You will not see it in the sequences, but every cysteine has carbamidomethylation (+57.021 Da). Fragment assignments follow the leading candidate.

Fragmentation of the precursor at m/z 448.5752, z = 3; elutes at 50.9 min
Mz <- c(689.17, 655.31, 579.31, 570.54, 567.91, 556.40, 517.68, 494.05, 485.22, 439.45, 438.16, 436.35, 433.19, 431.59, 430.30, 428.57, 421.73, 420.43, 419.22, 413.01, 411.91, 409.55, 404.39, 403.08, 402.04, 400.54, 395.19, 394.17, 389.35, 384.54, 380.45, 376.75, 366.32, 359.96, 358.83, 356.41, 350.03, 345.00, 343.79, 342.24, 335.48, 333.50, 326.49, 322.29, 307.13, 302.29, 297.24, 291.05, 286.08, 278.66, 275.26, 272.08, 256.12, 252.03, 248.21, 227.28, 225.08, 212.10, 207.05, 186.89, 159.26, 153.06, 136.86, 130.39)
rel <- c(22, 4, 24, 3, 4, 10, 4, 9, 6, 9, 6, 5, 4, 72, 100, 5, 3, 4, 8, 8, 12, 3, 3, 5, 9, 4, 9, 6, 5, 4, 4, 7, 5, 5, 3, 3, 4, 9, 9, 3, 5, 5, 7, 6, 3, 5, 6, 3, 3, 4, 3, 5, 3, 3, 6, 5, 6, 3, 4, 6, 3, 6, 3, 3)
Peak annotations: 322.29 y2 +FR; 556.40 y4 +SF; 655.31 y5 +V; 579.31 y9++; 689.17 b6; 345.00 b6++; 395.19 b7++ +V
Potential peptides:
* VSPLEYVSFFR, probable, 90%
Precursor mass error: +8.6 ppm | Intensity explained: 16% | Backbone bonds with an ion: 4 of 10 | Protein: CvpA family protein (C8U37_10541, A0A2T5IMU3) | Location: 160-170 | Order not shown by the fragments: V1-S2, P3-Y6, S8-F9, F10-R11

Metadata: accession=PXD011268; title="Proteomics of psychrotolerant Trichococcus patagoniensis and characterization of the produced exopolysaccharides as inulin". The sample is from Trichococcus patagoniensis. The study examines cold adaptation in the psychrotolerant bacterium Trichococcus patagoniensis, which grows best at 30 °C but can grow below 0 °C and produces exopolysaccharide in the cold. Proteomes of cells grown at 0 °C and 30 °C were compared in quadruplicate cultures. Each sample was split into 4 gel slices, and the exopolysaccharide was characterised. The sample: strain: DSM 18806T; material: cells; treatment: growth at 0 °C; extract: French press lysate, in-gel tryptic digest; fraction: gel slice b. Digestion was done with trypsin. Spectra were recorded on LTQ Orbitrap using CID fragmentation. Expect fragment mass errors of up to 0.5 m/z.